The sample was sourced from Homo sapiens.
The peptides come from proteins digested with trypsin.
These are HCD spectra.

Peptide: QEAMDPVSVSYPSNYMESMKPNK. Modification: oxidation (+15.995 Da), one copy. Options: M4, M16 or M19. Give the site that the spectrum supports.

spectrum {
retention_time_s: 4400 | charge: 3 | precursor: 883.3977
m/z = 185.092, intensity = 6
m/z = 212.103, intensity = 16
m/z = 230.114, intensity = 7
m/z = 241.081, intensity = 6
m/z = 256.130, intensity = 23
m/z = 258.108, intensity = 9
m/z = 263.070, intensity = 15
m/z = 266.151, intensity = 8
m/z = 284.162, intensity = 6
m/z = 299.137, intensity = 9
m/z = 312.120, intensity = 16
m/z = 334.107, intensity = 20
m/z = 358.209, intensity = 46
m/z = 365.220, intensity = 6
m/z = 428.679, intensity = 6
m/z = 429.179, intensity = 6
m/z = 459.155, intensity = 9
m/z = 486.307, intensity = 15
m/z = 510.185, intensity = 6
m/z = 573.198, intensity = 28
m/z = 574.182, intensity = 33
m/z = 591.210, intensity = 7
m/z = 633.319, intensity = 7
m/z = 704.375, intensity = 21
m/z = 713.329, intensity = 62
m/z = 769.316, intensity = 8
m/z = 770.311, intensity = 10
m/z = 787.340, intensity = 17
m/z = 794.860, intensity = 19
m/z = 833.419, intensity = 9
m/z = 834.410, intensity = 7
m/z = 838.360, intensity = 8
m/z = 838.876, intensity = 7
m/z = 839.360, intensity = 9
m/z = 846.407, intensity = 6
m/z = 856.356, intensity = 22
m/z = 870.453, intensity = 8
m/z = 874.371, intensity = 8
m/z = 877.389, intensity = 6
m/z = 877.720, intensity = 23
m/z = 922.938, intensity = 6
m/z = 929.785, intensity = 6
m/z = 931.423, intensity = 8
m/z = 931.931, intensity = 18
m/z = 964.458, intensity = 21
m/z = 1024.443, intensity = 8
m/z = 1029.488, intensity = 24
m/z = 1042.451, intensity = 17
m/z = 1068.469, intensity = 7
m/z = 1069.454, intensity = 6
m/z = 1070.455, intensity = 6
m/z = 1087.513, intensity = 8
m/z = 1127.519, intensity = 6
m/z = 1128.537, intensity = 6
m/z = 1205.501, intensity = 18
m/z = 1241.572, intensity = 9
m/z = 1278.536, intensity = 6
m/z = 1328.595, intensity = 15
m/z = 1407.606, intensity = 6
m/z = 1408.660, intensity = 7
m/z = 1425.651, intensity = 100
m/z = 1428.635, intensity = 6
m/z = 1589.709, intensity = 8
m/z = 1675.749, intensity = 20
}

y12(2+) at 713.329, y18(2+) at 1029.488 and y12 at 1425.651 can be matched with the modification on M4, but not with it on M16. The fragment evidence, y12(2+) at 713.329, y18(2+) at 1029.488 and y12 at 1425.651, agrees with M4 but not with M19. The modification is placed on M4, which gives QEAM[+15.9949]DPVSVSYPSNYMESMKPNK.

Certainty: confident, 99%
Labelled peaks: 358.21 y3 +PNK, 486.31 y4 +K, 704.38 y6 +SM, 833.42 y7 +E, 964.46 y8 +M, 1127.52 y9 +Y, 1241.57 y10 +N, 1328.60 y11 +S, 1425.65 y12 +P, 713.33 y12(2+), 794.86 y13(2+) +Y, 1675.75 y14 +S, 931.42 y16(2+) +SV, 1029.49 y18(2+) +PV, 258.11 b2 +QE, 591.21 b5 +AM[+15.9949]D, 787.34 b7 +PV, 874.37 b8 +S, 1407.61 b13, 241.08 b2-NH3, 312.12 b3-NH3, 459.16 b4-NH3, 573.20 b5-H2O, 574.18 b5-NH3, 769.32 b7-H2O, 770.31 b7-NH3, 856.36 b8-H2O, 1042.45 b10-H2O, 1205.50 b11-H2O, 230.11 a2, 877.39 precursor-H2O(3+), 877.72 precursor-NH3(3+), 185.09 internal-PS, 212.10 internal-PN, 263.07 internal-M[+15.9949]D, 266.15 internal-PVS-H2O, 284.16 internal-PVS, 299.14 internal-PSN, 334.11 internal-AM[+15.9949]D, 931.93 y16(2+) isotope